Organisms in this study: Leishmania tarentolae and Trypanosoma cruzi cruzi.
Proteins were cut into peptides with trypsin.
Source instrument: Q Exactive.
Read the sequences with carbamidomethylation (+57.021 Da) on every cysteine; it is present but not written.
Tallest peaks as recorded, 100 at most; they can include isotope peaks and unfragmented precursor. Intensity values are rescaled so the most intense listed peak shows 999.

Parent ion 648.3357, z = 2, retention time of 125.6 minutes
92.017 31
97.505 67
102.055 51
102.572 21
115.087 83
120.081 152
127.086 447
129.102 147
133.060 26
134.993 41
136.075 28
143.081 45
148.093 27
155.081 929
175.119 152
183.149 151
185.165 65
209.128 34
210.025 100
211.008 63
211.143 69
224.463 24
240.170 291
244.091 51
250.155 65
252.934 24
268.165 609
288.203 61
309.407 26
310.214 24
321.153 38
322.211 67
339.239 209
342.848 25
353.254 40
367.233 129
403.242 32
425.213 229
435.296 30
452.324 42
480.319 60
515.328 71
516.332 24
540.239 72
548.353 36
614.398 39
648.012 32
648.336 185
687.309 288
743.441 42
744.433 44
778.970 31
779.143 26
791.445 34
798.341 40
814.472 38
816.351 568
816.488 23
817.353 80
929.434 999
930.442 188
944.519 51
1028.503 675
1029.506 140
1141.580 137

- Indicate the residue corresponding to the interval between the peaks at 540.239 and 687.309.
  Peak-to-peak difference 147.070; matches phenylalanine (F), residue mass 147.068.

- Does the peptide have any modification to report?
  No, none to report.

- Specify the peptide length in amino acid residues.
  Residue count: 11.

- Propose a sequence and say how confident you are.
  * GPIVLEFDSYR: 99%

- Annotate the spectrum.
  175.119 [y1] | 425.213 [y3] | 540.239 [y4] | 687.309 [y5] | 816.351 [y6] | 929.434 [y7] | 1028.503 [y8] | 1141.580 [y9] | 155.081 [b2] | 268.165 [b3] | 367.233 [b4] | 480.319 [b5] | 321.153 [y2-NH3] | 798.341 [y6-H2O] | 250.155 [b3-H2O] | 127.086 [a2] | 240.170 [a3] | 339.239 [a4] | 452.324 [a5] | 648.336 [p 2+] | 183.149 [internal PI-CO] | 211.143 [internal PI] | 310.214 [internal PIV] | 102.055 [E immonium] | 120.081 [F immonium] | 136.075 [Y immonium] | 817.353 [y6 M+1] | 930.442 [y7 M+1] | 1029.506 [y8 M+1]